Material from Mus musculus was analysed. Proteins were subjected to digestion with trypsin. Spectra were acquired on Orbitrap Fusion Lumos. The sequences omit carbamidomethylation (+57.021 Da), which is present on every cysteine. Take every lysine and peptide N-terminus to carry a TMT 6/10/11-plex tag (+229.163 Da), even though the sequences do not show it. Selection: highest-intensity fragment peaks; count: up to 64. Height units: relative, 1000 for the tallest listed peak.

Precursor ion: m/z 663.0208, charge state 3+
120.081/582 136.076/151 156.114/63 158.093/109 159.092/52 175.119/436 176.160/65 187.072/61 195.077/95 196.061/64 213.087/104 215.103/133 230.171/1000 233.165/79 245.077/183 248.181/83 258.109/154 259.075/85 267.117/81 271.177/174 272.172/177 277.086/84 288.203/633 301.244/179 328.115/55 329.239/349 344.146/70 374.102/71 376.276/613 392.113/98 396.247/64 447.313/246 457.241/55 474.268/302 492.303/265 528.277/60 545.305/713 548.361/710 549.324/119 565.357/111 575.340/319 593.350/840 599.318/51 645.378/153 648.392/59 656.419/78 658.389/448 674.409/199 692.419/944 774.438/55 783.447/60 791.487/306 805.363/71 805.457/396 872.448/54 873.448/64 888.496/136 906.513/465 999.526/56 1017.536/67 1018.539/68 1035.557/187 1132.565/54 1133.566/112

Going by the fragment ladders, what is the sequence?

Precursor: m/z 663.0208; charge: 3+; neutral mass: 1986.041 Da.

Beginning at water plus a proton (19.018), read the y ions from the C-terminus:
y1 175.119: +156.101 = R
y2 288.203: +113.084 = L/I
y? 474.268: +186.065 = a mass that would fit W, or A + D, or E + G
y? 545.305: +71.037 = A
y? 658.389: +113.084 = L/I
y? 805.457: +147.068 = F
End of the y ladder to MH+: 1181.59 = a stretch of undetermined residues

b fragments, read from the N-terminus, starting with one proton (1.007):
b1 329.239: +328.232 = V with the terminal +229.16
b2 492.303: +163.064 = Y
b3 593.350: +101.047 = T
b4 692.419: +99.069 = V
b5 791.487: +99.068 = V
b6 906.513: +115.026 = D
b7 1035.557: +129.044 = E

Given the precursor mass, the b ion at 1035.557 and the y ion at 805.457 break bonds that are 147.04 apart: M(+15.99)

Reading, N- to C-terminus: VYTVVDEM(ox)FLA[186.065 Da]LR (unresolved stretches are given as masses). Each L may be isoleucine.

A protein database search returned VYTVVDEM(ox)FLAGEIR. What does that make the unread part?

186.065 = GE (calculated 186.064)
Its calculated mass is 1986.034 Da, and the precursor gives 1986.041.

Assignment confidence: 99%
Annotated peaks: Imm-F = 120.081, Imm-Y = 136.076, y1-NH3 = 158.093, y1 = 175.119, GE internal = 187.072, VD internal = 215.103, whole tag = 230.171, DE internal = 245.077, AGE internal = 258.109, EM(ox)-H2O internal = 259.075, y2-NH3 = 271.177, EM(ox) internal = 277.086, y2 = 288.203, a1 = 301.244, b1 = 329.239, VDE internal = 344.146, DEM(ox)-H2O internal = 374.102, DEM(ox) internal = 392.113, y4-NH3 = 457.241, y4 = 474.268, b2 = 492.303, y5-NH3 = 528.277, y5 = 545.305, a3 = 565.357, b3-H2O = 575.340, b3 = 593.350, y6 = 658.389, b4-H2O = 674.409, b4 = 692.419, b5 = 791.487, y7 = 805.457, b6-H2O = 888.496, b6 = 906.513, y9-CH4SO = 1017.536, y9-CH4SO isotope = 1018.539, b7 = 1035.557, y10-CH4SO = 1132.565